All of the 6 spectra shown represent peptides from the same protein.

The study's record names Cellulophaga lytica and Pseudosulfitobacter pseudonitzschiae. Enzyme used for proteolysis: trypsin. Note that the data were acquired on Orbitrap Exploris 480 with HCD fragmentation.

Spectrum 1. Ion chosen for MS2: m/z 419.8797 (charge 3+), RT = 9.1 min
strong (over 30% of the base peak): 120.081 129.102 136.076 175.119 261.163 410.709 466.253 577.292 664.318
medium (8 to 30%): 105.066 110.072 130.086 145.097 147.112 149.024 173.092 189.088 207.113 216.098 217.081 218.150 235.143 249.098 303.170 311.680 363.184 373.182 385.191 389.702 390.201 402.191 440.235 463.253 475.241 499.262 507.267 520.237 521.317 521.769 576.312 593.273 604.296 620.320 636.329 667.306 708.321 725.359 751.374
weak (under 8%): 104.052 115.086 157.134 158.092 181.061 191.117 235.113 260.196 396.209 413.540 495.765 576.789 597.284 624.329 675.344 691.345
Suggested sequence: SQYKDDFRAK - very high
Fragment matches: F immonium 120.08, y1-H2O 129.10, y1-NH3 130.09, Y immonium 136.08, y1 147.11, b2 216.10, y2 218.15, y4^2+ 261.16, y7^2+ 440.24, y4 521.32, y8^2+ 521.77, y9-H2O^2+ 576.79, y6 751.37

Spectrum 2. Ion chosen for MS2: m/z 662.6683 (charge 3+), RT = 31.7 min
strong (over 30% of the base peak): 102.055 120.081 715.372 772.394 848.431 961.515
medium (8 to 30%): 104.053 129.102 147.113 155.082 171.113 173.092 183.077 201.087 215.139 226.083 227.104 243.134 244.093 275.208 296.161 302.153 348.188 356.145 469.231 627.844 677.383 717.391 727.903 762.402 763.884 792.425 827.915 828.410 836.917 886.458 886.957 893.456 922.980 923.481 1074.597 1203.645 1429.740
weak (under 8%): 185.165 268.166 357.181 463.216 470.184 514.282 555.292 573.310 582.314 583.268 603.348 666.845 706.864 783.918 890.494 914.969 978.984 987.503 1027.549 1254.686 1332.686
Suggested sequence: EALENPEELLMNNDVKK - very high
Fragment matches: a1 102.06, M immonium 104.05, y1-H2O 129.10, y1 147.11, a2 173.09, b2-H2O 183.08, b2 201.09, internal-LE-CO 215.14, internal-EN-H2O 226.08, internal-PE 227.10, internal-LE 243.13, internal-EN 244.09, y2 275.21, b3-H2O 296.16, internal-PEE 356.15, internal-PEEL 469.23, internal-PEELL 582.31, y5 603.35, y11^2+ 666.85, y12-NH3^2+ 706.86, y12^2+ 715.37, y6 717.39, y13-NH3^2+ 763.88, y13^2+ 772.39, y14-H2O^2+ 827.92, y14-NH3^2+ 828.41, y14^2+ 836.92, y7 848.43, y15^2+ 893.46, y8 961.52, y9 1074.60, y10 1203.65, y11 1332.69, y12 1429.74
Probable second peptide in the scan: IGMVTAVEFNETVGGIHKVTVDNSK (4+), giving b2 171.11, b3 302.15, y3 348.19, y4 463.22, b6 573.31, y7 762.40, y8 890.49, y9 1027.55, y12 1254.69

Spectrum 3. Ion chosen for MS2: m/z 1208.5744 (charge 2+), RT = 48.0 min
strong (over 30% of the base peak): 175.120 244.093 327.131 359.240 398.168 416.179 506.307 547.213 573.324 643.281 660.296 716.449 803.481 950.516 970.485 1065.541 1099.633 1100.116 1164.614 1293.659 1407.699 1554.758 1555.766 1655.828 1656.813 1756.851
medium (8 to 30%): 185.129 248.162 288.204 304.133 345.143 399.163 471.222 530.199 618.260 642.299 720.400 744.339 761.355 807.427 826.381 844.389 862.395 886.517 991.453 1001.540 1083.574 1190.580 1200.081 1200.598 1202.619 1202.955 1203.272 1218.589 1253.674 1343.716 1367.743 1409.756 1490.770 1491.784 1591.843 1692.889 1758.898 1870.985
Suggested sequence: NETAMLTTFNEVDM(ox)SPIFALR - high
Fragment matches: y1 175.12, b2 244.09, y2 288.20, internal-TAM 304.13, b3-H2O 327.13, b3 345.14, y3 359.24, b4-H2O 398.17, b4 416.18, y4 506.31, b5-NH3 530.20, b5 547.21, b6-H2O 642.30, b6-NH3 643.28, b6 660.30, y6 716.45, b7 761.36, y7 803.48, b8-H2O 844.39, b8 862.40, y8-CH4SO 886.52, y8 950.52, b9-H2O 991.45, y9-CH4SO 1001.54, y9 1065.54, y10 1164.61, p-NH3^2+ 1200.08, y11 1293.66, y12 1407.70, y13-CH4SO 1490.77, y13-CH4SO isotope 1491.78, y13 1554.76, y13 isotope 1555.77, y14 1655.83, y15 1756.85
Probable second peptide in the scan: IALQYAQNFNGLIYSFPLDTK (2+), giving b2 185.13, y2 248.16, y5 573.32, y6 720.40, y7 807.43, y8 970.49, y9 1083.57, y11 1253.67

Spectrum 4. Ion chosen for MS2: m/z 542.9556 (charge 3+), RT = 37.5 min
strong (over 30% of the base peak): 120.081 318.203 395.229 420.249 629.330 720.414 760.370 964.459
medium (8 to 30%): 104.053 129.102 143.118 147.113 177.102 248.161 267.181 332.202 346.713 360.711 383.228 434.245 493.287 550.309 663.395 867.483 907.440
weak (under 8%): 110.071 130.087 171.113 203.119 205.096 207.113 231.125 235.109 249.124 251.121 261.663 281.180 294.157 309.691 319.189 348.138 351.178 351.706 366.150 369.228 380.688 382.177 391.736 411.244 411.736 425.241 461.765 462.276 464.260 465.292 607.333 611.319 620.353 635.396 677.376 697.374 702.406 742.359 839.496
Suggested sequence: AKHGVGLGFMSFFTK - very high
Fragment matches: M immonium 104.05, H immonium 110.07, F immonium 120.08, y1-H2O 129.10, y1-NH3 130.09, internal-GL-CO 143.12, y1 147.11, internal-GL 171.11, internal-GF-CO 177.10, internal-GF 205.10, internal-SF-CO 207.11, internal-SF 235.11, y2 248.16, internal-FT 249.12, internal-HGV 294.16, b3-H2O 319.19, b7^2+ 332.20, internal-FMS-H2O 348.14, internal-HGVG 351.18, b8-H2O^2+ 351.71, b8^2+ 360.71, internal-FMS 366.15, y6^2+ 380.69, internal-SFF 382.18, y3 395.23, b9-H2O^2+ 425.24, b9^2+ 434.25, a5 465.29, b5 493.29, b6 550.31, y5-H2O 611.32, y5 629.33, a7 635.40, b7 663.40, b8-H2O 702.41, b8 720.41, y6-H2O 742.36, y6 760.37, b9 867.48, y7 907.44, y8 964.46

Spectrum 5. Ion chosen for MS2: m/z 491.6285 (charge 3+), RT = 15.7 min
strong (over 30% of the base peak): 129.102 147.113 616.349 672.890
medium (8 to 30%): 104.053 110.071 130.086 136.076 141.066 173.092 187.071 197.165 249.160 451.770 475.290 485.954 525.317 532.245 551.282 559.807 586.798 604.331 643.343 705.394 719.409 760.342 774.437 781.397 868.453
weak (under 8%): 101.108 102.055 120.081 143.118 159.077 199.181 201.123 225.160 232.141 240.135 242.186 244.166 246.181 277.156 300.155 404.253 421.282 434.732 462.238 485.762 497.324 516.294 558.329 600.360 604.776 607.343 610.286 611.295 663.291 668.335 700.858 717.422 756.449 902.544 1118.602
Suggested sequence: KILSEKGIEASAVK - very high
Fragment matches: a1 101.11, E immonium 102.06, y1-H2O 129.10, y1-NH3 130.09, internal-AS-H2O 141.07, y1 147.11, internal-AS 159.08, internal-LS 201.12, b2-NH3 225.16, b2 242.19, y2 246.18, internal-GIE 300.16, y4 404.25, y9^2+ 451.77, y5 475.29, p-NH3^3+ 485.95, y10^2+ 516.29, y11^2+ 559.81, y6 604.33, y12-H2O^2+ 607.34, y12^2+ 616.35, y13^2+ 672.89, y7 717.42, y8 774.44, y9 902.54, y11 1118.60

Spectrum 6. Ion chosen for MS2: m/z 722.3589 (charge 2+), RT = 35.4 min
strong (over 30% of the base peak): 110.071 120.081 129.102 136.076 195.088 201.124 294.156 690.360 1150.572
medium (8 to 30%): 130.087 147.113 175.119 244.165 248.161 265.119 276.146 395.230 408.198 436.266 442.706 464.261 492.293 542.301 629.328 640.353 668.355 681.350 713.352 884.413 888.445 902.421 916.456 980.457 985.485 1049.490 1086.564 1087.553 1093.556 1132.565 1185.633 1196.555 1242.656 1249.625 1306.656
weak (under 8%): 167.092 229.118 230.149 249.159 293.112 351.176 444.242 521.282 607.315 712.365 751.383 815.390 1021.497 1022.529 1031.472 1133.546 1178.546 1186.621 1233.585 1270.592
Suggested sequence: HGVGLGFM(ox)SFFTK - very high
Fragment matches: H immonium 110.07, F immonium 120.08, y1-H2O 129.10, y1-NH3 130.09, y1 147.11, a2 167.09, b2 195.09, y2-H2O 230.15, y2 248.16, b3-H2O 276.15, b3 294.16, b4 351.18, y3 395.23, b8^2+ 408.20, a5 436.27, b9-H2O^2+ 442.71, b5 464.26, b6 521.28, y4 542.30, y5 629.33, b7 668.36, p-CH4SO^2+ 690.36, y6-CH4SO 712.37, p-H2O^2+ 713.35, b8 815.39, b9-H2O 884.41, b9 902.42, y8-CH4SO 916.46, y8 980.46, b10-CH4SO 985.49, a10 1021.50, b10-H2O 1031.47, b10 1049.49, y10-CH4SO 1086.56, y9 1093.56, y10-H2O 1132.57, y10-NH3 1133.55, y10 1150.57, b11-H2O 1178.55, y11-CH4SO 1185.63, b11 1196.56, y12-CH4SO 1242.66, y11 1249.63, y12 1306.66

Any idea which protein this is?
Dihydrolipoyllysine-residue succinyltransferase component of 2-oxoglutarate dehydrogenase complex (Celly_1821, F0RC10, Cellulophaga lytica).

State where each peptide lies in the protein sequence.
KILSEKGIEASAVK (125-138), NETAMLTTFNEVDMSPIFALR (190-210), SQYKDDFRAK (211-220), AKHGVGLGFMSFFTK (219-233), HGVGLGFMSFFTK (221-233), EALENPEELLMNNDVKK (386-402).

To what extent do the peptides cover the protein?
Of the 406 residues in the protein, the peptides cover 75, or 18%.